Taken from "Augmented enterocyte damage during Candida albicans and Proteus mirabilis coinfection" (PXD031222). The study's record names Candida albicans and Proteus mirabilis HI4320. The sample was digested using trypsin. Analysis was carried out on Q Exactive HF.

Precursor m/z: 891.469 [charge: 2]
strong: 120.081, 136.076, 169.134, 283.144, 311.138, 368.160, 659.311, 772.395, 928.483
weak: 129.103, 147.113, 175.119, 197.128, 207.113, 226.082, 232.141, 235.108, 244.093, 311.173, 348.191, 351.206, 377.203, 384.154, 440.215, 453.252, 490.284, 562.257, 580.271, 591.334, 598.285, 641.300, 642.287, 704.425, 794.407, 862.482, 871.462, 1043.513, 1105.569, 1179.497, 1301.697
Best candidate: FYGLPVNEGTITLTEK
ID confidence: 99%
Chemical formula: C82H128N18O26; Calculated monoisotopic mass: 1780.9247 Da; Share of listed intensity explained: 58%; Cleavages seen: 10 of 15; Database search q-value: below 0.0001; From protein: Dihydroorotase (pyrC, B4EYX5); Position in protein: 304-319; Organism: Proteus mirabilis; Observed mass: 1780.923 Da
Identified fragments: imm(F) 120.081 | y1-H2O 129.103 | imm(Y) 136.076 | y1 147.113 | int(PV-CO) 169.134 | int(PV) 197.128 | int(NE-H2O) 226.082 | int(NE) 244.093 | a2 283.144 | b2 311.138 | int(PVN) 311.173 | b3 368.160 | y3 377.203 | int(PVNE) 440.215 | y4 490.284 | y5 591.334 | int(PVNEGT) 598.285 | y6 704.425 | y8 862.482 | y10 1105.569 | y12 1301.697